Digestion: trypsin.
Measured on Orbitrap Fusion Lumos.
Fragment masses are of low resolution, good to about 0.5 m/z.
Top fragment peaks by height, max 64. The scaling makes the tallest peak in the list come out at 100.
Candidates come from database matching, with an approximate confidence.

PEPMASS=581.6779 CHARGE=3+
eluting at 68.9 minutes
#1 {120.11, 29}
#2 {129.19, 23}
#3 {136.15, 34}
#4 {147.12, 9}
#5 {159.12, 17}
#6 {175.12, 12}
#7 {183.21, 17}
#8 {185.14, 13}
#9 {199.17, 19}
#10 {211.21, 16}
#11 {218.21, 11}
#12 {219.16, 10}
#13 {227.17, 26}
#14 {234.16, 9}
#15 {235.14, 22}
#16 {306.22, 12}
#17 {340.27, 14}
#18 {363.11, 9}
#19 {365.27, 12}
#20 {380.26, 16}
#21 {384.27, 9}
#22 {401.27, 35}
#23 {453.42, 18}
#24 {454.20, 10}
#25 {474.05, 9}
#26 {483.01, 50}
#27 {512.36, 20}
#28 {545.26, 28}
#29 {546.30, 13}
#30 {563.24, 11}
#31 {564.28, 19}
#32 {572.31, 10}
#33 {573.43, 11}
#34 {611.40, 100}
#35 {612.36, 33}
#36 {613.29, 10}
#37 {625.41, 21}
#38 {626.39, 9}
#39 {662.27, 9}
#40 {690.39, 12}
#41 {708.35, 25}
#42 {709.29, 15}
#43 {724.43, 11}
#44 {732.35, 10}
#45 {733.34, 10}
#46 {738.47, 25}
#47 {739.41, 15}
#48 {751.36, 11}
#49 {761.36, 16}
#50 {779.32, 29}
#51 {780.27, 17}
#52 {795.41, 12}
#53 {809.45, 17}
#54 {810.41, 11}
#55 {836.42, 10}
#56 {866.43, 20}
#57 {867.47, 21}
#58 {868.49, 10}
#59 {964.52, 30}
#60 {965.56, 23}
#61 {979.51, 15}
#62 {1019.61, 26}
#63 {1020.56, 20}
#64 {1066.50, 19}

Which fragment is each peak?
175.12 is y1 +R | 401.27 is y3 +PE | 611.40 is y5 +PI | 724.43 is y6 +I | 662.27 is y11++ | 779.32 is y13++ +FS | 809.45 is b7 | 1019.61 is b9 +PL | 384.27 is y3-NH3 | 159.12 is a2 | 306.22 is a3 or y5++ | 120.11 is imm F | 612.36 is y5 iso1 | 810.41 is b7 iso1 | 1020.56 is b9 iso1

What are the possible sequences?
SVFSKFIPLIPIPER [high, 99%]

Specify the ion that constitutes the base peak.
The peak at m/z 611.40 belongs to y5, i.e. the last 5 residues (PIPER), charge 1+.

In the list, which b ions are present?
b7 and b9.

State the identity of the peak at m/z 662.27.
At m/z 662.27 the ion is y11++, which denotes the last 11 residues (KFIPLIPIPER), charge 2+.

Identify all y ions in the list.
y1, y3, y5, y6, y11 and y13.